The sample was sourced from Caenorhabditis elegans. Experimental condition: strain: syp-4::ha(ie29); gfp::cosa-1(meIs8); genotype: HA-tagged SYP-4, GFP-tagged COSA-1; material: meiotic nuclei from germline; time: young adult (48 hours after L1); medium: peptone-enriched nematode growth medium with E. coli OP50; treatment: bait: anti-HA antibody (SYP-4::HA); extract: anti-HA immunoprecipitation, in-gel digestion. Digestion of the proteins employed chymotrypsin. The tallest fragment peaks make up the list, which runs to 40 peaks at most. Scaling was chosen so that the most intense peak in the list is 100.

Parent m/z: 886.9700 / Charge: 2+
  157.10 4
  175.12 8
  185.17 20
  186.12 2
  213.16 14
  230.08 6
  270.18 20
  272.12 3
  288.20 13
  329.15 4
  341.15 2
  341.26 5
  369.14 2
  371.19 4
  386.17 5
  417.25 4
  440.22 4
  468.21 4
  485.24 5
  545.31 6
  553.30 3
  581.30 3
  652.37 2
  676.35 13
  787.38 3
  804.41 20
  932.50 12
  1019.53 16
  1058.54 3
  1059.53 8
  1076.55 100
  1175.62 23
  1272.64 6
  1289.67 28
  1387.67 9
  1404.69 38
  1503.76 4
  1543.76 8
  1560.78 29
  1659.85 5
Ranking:
#1 LVGVDNVGSKQMQEIR (prob. 0.99)
Elemental formula: C74H129N23O25S | Monoisotopic mass: 1771.9251 Da | Precursor error: +0.2 ppm | Matched intensity: 94% | Cleavages seen: 15 of 15 | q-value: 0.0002 | Protein's organism: Caenorhabditis elegans | Neutral mass: 1771.925 Da | Order not fixed by the main ion series: none
Marked peaks:
  157.10 4 [internal-VG]
  175.12 8 [y1]
  185.17 20 [a2]
  186.12 2 [unknown]
  213.16 14 [b2]
  230.08 6 [internal-DN]
  270.18 20 [b3]
  272.12 3 [internal-GVD]
  288.20 13 [y2]
  329.15 4 [internal-VDN]
  341.15 2 [unknown]
  341.26 5 [unknown]
  369.14 2 [unknown]
  371.19 4 [internal-QEI]
  386.17 5 [internal-GVDN]
  417.25 4 [y3]
  440.22 4 [unknown]
  468.21 4 [unknown]
  485.24 5 [unknown]
  545.31 6 [y4]
  553.30 3 [unknown]
  581.30 3 [b6-NH3]
  652.37 2 [unknown]
  676.35 13 [y5]
  787.38 3 [y6-NH3]
  804.41 20 [y6]
  932.50 12 [y7]
  1019.53 16 [y8]
  1058.54 3 [y9-H2O]
  1059.53 8 [y9-NH3]
  1076.55 100 [y9]
  1175.62 23 [y10]
  1272.64 6 [y11-NH3]
  1289.67 28 [y11]
  1387.67 9 [y12-NH3]
  1404.69 38 [y12]
  1503.76 4 [y13]
  1543.76 8 [y14-NH3]
  1560.78 29 [y14]
  1659.85 5 [y15]